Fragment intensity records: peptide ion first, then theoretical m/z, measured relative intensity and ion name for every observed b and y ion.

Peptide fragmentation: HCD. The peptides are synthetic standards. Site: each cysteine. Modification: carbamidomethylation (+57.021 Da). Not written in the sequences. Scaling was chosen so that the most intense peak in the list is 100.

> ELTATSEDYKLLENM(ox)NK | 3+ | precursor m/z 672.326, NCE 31
	147.113[22] y1
	243.134[38] b2
	261.156[14] y2
	344.182[7] b3
	408.191[6] y3
	503.273[6] y8(2+)
	522.234[30] y4
	584.805[26] y9(2+)
	642.319[13] y10(2+)
	651.277[35] y5
	706.840[16] y11(2+)
	750.356[78] y12(2+)
	764.361[37] y6
	800.880[100] y13(2+)
	804.394[16] b14(2+)
	836.398[56] y14(2+)
	877.445[34] y7
	877.911[9] b15(2+)
	886.922[75] y15(2+)
	943.464[6] y16(2+)
	1005.540[13] y8
	1168.603[7] y9
	1283.630[6] y10

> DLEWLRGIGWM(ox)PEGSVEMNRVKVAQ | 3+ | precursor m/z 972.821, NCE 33
	147.076[100] y1
	159.095[59] Imm-W
	218.114[33] y2
	229.118[43] b2
	317.182[6] y3
	358.161[32] b3
	445.277[10] y4
	520.780[5] b9(2+)
	537.790[8] y9(2+)
	544.240[9] b4
	544.345[6] y5
	613.819[10] b10(2+)
	657.324[4] b5
	659.351[12] y12(2+)
	687.337[21] b11(2+)
	700.446[5] y6
	772.398[42] y14(2+)
	813.425[19] b6
	845.916[5] y15(2+)
	870.447[10] b7
	945.530[24] y8
	983.531[30] b8
	1040.552[31] b9
	1074.572[34] y9
	1173.641[13] y10
	1226.632[37] b10
	1260.673[9] y11
	1300.641[11] b22(2+)
	1317.694[26] y12
	1373.667[25] b11
	1543.790[13] y14

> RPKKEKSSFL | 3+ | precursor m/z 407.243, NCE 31
	132.102[100] y1
	254.161[37] b2
	255.679[11] b4(2+)
	279.170[8] y2
	320.200[8] b5(2+)
	382.256[30] b3
	384.248[23] b6(2+)
	427.764[15] b7(2+)
	471.280[32] b8(2+)
	510.351[11] b4
	544.814[74] b9(2+)
	639.394[17] b5
	767.489[14] b6

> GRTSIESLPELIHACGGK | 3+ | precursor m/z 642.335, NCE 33
	131.081[1] y3(2+)
	147.113[10] y1
	204.134[4] y2
	214.130[1] b2
	258.150[2] b5(2+)
	261.156[12] y3
	315.145[23] y6(2+)
	322.672[2] b6(2+)
	366.188[9] b7(2+)
	371.687[6] y7(2+)
	402.210[2] b4
	421.186[23] y4
	422.730[2] b8(2+)
	428.229[10] y8(2+)
	471.256[2] b9(2+)
	492.223[45] y5
	492.750[6] y9(2+)
	515.294[11] b5
	535.777[4] b10(2+)
	541.277[91] y10(2+)
	592.320[2] b11(2+)
	597.819[4] y11(2+)
	629.282[86] y6
	644.336[33] b6
	717.391[5] b13(2+)
	731.368[100] b7
	742.366[42] y7
	752.910[2] b14(2+)
	844.452[96] b8
	855.451[40] y8
	856.438[15] y16(2+)
	861.436[3] b16(2+)
	984.493[23] y9
	1070.548[35] b10
	1081.546[80] y10
	1183.632[12] b11
	1296.716[11] b12